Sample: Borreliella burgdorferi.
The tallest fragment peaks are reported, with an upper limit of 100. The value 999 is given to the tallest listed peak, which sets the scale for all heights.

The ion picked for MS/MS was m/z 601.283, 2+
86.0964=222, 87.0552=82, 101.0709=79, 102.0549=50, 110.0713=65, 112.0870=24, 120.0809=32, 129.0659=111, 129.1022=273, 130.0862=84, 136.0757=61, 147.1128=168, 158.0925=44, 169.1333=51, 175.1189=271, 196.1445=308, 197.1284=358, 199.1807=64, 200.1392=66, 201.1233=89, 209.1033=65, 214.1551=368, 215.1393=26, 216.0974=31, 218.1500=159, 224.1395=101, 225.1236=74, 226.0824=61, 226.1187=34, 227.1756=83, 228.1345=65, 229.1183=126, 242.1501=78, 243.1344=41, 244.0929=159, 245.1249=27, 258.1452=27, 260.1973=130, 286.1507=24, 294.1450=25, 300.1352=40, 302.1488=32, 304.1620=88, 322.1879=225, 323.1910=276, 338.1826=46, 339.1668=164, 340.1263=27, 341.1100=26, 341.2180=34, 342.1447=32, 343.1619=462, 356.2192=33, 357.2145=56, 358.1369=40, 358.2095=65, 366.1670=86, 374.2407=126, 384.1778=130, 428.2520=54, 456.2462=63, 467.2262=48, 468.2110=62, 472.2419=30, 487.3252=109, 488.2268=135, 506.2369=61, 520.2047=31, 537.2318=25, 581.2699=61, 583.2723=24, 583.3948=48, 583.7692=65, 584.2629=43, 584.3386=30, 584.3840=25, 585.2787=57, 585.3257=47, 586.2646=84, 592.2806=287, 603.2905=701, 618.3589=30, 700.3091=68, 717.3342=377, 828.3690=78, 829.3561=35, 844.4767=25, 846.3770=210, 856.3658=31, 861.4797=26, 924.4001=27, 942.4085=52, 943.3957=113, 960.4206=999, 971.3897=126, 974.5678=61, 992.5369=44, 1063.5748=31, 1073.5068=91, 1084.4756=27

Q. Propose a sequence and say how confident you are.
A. QINENPW[+15.9949]ER
Est. probability: 99%

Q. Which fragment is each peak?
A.
175.1189: y1
304.1620: y2
506.2369: y3
603.2905: y4
302.1488: y4^2
717.3342: y5
846.3770: y6
960.4206: y7
1073.5068: y8
242.1501: b2
158.0925: y1-17
286.1507: y2-18
488.2268: y3-18
585.2787: y4-18
586.2646: y4-17
700.3091: y5-17
828.3690: y6-18
829.3561: y6-17
942.4085: y7-18
943.3957: y7-17
224.1395: b2-18
225.1236: b2-17
338.1826: b3-18
339.1668: b3-17
467.2262: b4-18
468.2110: b4-17
581.2699: b5-18
101.0709: a1
214.1551: a2
592.2806: p-18^2
200.1392: internal-IN-28
216.0974: internal-NE-28
226.0824: internal-NE-18
228.1345: internal-IN
244.0929: internal-NE
300.1352: internal-PW[+15.9949]
340.1263: internal-NEN-18
358.1369: internal-NEN
86.0964: immonium L/I
87.0552: immonium N
102.0549: immonium E
112.0870: immonium R-17

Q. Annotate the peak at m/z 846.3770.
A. The ion y6 gives the peak at m/z 846.3770; it corresponds to the last 6 residues (ENPWER), charge 1+.

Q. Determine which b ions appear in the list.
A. b2.

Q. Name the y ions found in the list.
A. y1, y2, y3, y4, y5, y6, y7 and y8.

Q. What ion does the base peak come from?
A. The m/z 960.4206 peak is y7, meaning the last 7 residues (NENPWER), charge 1+.